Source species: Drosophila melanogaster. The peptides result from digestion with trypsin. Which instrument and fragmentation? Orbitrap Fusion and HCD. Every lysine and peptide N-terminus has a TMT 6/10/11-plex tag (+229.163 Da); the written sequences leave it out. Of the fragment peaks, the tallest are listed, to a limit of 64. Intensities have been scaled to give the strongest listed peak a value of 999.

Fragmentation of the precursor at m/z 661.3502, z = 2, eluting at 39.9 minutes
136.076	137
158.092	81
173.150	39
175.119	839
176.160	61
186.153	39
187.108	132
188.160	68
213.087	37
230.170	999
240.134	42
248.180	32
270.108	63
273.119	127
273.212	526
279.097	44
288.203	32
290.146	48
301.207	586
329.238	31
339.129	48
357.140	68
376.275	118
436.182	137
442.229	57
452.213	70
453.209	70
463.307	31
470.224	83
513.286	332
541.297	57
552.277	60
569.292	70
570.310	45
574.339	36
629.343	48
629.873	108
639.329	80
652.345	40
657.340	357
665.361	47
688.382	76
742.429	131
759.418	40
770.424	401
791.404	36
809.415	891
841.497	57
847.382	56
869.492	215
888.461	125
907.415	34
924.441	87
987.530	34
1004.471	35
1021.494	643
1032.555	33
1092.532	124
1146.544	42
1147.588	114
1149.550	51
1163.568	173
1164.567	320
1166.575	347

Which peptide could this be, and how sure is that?
1) APDGSLVYDR - near certain

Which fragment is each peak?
{"175.119": "y1", "290.146": "y2", "453.209": "y3", "552.277": "y4", "665.361": "y5", "809.415": "y7", "924.441": "y8", "1021.494": "y9", "301.207": "b1", "513.286": "b3", "570.310": "b4", "657.340": "b5", "770.424": "b6", "869.492": "b7", "1032.555": "b8", "1147.588": "b9", "158.092": "y1-NH3", "273.119": "y2-NH3", "436.182": "y3-NH3", "791.404": "y7-H2O", "907.415": "y8-NH3", "1004.471": "y9-NH3", "639.329": "b5-H2O", "273.212": "a1", "629.343": "a5", "742.429": "a6", "841.497": "a7", "652.345": "precursor-H2O++", "213.087": "PD internal", "270.108": "PDG internal", "279.097": "YD internal", "357.140": "PDGS internal", "470.224": "PDGSL internal", "569.292": "PDGSLV internal", "136.076": "Y immonium", "230.170": "intact tag"}

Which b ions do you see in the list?
b1, b3, b4, b5, b6, b7, b8 and b9.

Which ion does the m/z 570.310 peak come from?
Ion b4 is the peak at m/z 570.310: the first 4 residues (APDG), charge 1+.

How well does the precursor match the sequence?
The calculated value is m/z 661.3511, and the resulting error is -1.4 ppm.

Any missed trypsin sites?
No, none.